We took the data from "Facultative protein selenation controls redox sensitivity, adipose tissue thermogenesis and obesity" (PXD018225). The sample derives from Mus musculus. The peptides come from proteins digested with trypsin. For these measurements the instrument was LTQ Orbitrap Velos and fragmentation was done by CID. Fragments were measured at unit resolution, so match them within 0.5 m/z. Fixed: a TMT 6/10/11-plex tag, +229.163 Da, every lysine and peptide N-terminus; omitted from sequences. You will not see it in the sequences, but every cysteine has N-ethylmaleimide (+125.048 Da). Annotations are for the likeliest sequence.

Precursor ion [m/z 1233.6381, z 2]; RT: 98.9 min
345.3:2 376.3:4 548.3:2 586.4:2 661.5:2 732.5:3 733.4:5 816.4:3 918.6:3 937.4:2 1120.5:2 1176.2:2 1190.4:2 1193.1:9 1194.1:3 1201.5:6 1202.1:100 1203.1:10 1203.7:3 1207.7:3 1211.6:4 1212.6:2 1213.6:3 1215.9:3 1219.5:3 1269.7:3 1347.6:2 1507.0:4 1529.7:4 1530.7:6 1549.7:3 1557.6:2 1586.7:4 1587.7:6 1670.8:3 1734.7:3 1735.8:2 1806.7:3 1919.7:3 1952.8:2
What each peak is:
376.3	y1+
548.3	y3+
661.5	y4+
732.5	y5+
918.6	y6+
1120.5	y8+
1529.7	y12+
1586.7	y13+
345.3	b1+
586.4	b4+
733.4	b5+
937.4	b7+
1734.7	b14+
1201.5	b10-NH3+
1530.7	b13-H2O+
1735.8	b14+ isotope
First choice: N[Deamidated]GIAFM[Oxidation]GPPSQAMWALGDK (prob. 95%)
PTMs: deamidation on N1 and oxidation on M6
Molecular formula: C105[13C]8H174N24[15N]2O31S2
Calculated monoisotopic mass: 2465.2489 Da
Intensity explained: 23%
Cleavages seen: 11 of 18
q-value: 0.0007
Organism: Mus musculus
Observed mass: 2465.262 Da